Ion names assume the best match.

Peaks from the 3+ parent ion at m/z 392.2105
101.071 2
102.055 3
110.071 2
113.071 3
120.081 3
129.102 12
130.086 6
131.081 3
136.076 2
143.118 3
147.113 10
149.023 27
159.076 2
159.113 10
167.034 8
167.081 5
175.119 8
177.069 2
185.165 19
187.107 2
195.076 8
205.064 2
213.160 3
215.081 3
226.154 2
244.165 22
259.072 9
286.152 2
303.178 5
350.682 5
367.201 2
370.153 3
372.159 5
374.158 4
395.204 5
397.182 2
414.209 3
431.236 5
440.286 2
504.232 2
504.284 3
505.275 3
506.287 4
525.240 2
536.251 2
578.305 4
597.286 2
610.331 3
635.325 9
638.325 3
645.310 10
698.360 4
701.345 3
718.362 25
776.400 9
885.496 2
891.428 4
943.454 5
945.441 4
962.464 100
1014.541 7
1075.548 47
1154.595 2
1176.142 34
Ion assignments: 175.12 = y(1); 303.18 = y(2); 505.28 = y(4); 776.40 = y(6); 891.43 = y(7); 962.46 = y(8); 1075.55 = y(9); 213.16 = b(2); 286.15 = y(2)-NH3; 945.44 = y(8)-NH3; 185.17 = a(2); 101.07 = immonium Q
Proposed sequence: VIADRDTTQR
Match probability: 0.99
PTMs: none; Molecular formula: C47H83N17O18; Monoisotopic mass: 1173.6102 Da; Error: -0.4 ppm; Intensity explained: 40%; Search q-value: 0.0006; Observed mass: 1173.610 Da

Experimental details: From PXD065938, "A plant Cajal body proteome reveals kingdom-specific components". Sample source (organism): Nicotiana benthamiana. Experimental condition: material: leaf nuclear fractions and isolated Cajal bodies; extract: fluorescence-activated sorted nuclei and particles, crosslink reversed; method: label-free, Orbitrap Exploris 480, top20 HCD; pooled peak list. The protease here was trypsin. Charge deconvolution was applied to those fragments whose charge was readable.